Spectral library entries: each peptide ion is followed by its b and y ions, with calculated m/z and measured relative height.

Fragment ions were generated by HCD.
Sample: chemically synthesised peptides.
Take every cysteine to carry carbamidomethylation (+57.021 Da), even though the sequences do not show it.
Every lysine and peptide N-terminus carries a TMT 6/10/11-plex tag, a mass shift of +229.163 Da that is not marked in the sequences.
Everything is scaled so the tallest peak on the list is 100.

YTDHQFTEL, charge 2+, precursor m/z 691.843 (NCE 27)
1. 261.1445, 3 <y2>
2. 362.1922, 4 <y3>
3. 373.6872, 4 <b4++>
4. 437.7165, 59 <b5++>
5. 509.2606, 6 <y4>
6. 511.2507, 60 <b6++>
7. 561.7745, 44 <b7++>
8. 609.3082, 11 <b3>
9. 626.2958, 100 <b8++>
10. 637.3192, 4 <y5>
11. 746.3671, 23 <b4>
12. 774.3781, 3 <y6>
13. 874.4257, 18 <b5>
14. 1021.4941, 6 <b6>

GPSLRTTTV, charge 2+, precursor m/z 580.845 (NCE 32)
1. 118.0863, 9 <y1>
2. 219.1339, 76 <y2>
3. 287.1917, 82 <b1>
4. 320.1816, 10 <y3>
5. 370.7345, 86 <b5++>
6. 421.2583, 32 <b6++>
7. 471.2765, 33 <b3>
8. 471.7821, 36 <b7++>
9. 522.3060, 100 <b8++>
10. 577.3304, 16 <y5>
11. 584.3605, 46 <b4>
12. 690.4145, 8 <y6>
13. 874.4993, 60 <y8>

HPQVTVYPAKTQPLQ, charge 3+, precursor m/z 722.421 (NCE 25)
1. 147.0764, 6 <y1>
2. 260.1605, 2 <y2>
3. 296.6739, 13 <b3++>
4. 346.2081, 24 <b4++>
5. 357.2133, 56 <y3>
6. 367.2291, 24 <b1>
7. 396.7319, 60 <b5++>
8. 446.2661, 73 <b6++>
9. 485.2718, 3 <y4>
10. 527.7978, 46 <b7++>
11. 556.3373, 28 <y8++>
12. 576.3242, 3 <b8++>
13. 586.3195, 1 <y5>
14. 592.3405, 5 <b3>
15. 611.8427, 2 <b9++>
16. 637.8690, 13 <y9++>
17. 691.4089, 10 <b4>
18. 790.4717, 28 <b10++>
19. 792.4565, 8 <b5>
20. 840.9955, 16 <b11++>
21. 891.5250, 39 <b6>
22. 905.0248, 100 <b12++>
23. 943.5774, 4 <y6>
24. 1010.0932, 4 <b14++>
25. 1014.6145, 3 <y7>
26. 1054.5883, 21 <b7>
27. 1111.6672, 48 <y8>
28. 1274.7306, 13 <y9>

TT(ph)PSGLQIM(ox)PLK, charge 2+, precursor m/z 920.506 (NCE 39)
1. 331.2179, 26 <b1>
2. 376.2757, 69 <y1>
3. 489.3598, 6 <y2>
4. 512.2319, 17 <b2>
5. 586.4125, 100 <y3>
6. 733.4479, 6 <y4>
7. 753.3381, 2 <b5>
8. 846.5320, 2 <y5>
9. 866.4222, 4 <b6>
10. 974.5906, 1 <y6>
11. 994.4808, 4 <b7>
12. 1328.7809, 5 <y10>

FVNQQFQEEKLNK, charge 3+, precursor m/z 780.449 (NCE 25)
1. 376.2757, 20 <y1>
2. 377.2386, 40 <b1>
3. 476.3070, 20 <b2>
4. 480.8340, 40 <y4++>
5. 490.3187, 20 <y2>
6. 545.3552, 100 <y5++>
7. 603.4027, 20 <y3>
8. 747.4401, 20 <y8++>
9. 868.9722, 40 <b10++>
10. 925.5143, 20 <b11++>
11. 932.5201, 40 <y11++>
12. 982.0543, 40 <y12++>
13. 982.5357, 40 <b12++>

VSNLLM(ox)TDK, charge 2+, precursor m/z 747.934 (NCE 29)
1. 329.2386, 38 <b1>
2. 376.2757, 100 <y1>
3. 592.3503, 12 <y3>
4. 643.3976, 25 <b4>
5. 756.4817, 25 <b5>
6. 852.4698, 12 <y5>
7. 903.5171, 12 <b6>
8. 1119.5917, 50 <b8>
9. 1166.6288, 25 <y8>

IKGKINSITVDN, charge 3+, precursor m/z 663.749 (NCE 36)
1. 133.0608, 90 <y1>
2. 248.0877, 100 <y2>
3. 343.2543, 16 <b1>
4. 347.1561, 11 <y3>
5. 350.7597, 11 <b2++>
6. 448.2038, 5 <y4>
7. 557.8994, 16 <b4++>
8. 614.4414, 11 <b5++>
9. 671.4629, 26 <b6++>
10. 714.9789, 50 <b7++>
11. 757.5336, 39 <b3>
12. 771.5209, 45 <b8++>
13. 822.0448, 61 <b9++>
14. 871.5790, 11 <b10++>
15. 929.0925, 26 <b11++>